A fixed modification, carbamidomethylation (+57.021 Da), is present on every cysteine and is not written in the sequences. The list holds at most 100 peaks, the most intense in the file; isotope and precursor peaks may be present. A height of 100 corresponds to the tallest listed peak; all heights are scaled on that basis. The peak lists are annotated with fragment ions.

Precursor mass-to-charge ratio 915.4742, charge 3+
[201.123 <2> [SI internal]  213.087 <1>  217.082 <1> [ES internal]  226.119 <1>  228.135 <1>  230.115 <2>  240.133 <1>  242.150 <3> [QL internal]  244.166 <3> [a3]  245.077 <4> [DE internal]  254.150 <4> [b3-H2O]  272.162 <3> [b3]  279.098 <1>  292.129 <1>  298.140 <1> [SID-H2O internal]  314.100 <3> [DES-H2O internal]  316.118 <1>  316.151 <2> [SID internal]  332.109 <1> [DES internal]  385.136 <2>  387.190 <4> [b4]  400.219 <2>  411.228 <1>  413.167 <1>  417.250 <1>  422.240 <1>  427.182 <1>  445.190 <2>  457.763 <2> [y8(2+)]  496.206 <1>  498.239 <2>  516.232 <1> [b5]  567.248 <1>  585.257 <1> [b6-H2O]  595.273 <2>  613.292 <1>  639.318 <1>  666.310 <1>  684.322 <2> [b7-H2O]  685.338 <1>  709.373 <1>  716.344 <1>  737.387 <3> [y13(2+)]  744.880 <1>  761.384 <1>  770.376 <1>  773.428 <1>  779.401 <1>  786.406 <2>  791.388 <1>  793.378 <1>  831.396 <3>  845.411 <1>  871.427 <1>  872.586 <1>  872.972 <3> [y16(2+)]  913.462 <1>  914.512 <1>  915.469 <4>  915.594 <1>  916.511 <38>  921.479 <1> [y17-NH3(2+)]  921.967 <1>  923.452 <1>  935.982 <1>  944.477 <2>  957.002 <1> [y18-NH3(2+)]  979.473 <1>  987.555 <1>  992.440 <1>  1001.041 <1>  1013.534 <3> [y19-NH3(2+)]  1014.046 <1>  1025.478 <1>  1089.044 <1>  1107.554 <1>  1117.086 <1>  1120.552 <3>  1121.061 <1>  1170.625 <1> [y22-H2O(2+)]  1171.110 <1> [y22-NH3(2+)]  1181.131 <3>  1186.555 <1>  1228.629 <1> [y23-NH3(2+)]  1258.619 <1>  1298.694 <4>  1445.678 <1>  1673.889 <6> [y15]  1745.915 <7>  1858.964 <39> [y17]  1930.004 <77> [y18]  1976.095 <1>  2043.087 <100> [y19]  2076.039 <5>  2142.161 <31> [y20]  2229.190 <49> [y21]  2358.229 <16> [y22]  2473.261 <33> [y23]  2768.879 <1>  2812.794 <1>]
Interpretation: ASIDESVLANATVTITEDREAQLAAR
Estimated confidence: probable
Next best: none found
PTMs: none; Error: +0.7 ppm; Share of listed intensity explained: 76%; Bonds covered: 11 of 25; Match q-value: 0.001; From protein: Arginine--tRNA ligase (argS, A0A7H8UFN4); Protein positions: 474-499; Precursor neutral mass: 2743.401 Da; Order taken from the database: A1-I3, T12-V13, T14-D18, R19-R26

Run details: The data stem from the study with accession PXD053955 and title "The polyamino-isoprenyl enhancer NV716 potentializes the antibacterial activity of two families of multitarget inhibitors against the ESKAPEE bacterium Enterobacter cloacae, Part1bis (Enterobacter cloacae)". The biological source of the sample is Enterobacter cloacae. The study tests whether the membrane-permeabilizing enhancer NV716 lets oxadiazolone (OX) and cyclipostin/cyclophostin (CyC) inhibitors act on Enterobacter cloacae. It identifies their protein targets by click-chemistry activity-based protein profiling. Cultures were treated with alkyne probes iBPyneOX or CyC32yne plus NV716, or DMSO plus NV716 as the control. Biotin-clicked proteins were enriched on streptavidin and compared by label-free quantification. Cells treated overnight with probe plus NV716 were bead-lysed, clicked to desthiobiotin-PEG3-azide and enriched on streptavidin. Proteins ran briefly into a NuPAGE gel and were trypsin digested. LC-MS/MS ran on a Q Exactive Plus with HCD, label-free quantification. The sample was digested using trypsin. The measurements were made on Q Exactive Plus. Peaks come from MaxQuant's processed lists, in which most multiply charged fragments are given as 1+.